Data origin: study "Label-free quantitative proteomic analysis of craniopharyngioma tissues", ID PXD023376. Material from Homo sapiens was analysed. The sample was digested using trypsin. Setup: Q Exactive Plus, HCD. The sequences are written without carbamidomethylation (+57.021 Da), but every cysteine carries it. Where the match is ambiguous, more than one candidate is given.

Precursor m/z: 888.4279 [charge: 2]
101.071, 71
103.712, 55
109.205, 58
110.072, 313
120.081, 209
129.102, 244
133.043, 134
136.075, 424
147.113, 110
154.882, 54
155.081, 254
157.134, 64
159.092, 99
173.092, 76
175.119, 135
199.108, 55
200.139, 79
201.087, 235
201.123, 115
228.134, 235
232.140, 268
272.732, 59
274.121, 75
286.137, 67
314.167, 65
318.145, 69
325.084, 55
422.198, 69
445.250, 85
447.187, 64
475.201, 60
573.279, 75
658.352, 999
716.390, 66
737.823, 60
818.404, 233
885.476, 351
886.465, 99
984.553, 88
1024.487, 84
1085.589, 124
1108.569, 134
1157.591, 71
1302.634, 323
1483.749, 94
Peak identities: y1 +R 175.119; y2 +G 232.140; y6 658.352; y8 +NI 885.476; y9 +V 984.553; y10 +T 1085.589; y12 +GC 1302.634; b2 +EA 201.087; b3 +L 314.167; a2 173.092; int IDG 286.137; Imm-C(cam) 133.043
Candidates, best first:
  EALCGCTVNIPTIDGR (99%)
Modified residues: only the fixed ones | Matched intensity: 42% | Bond coverage: 9 of 15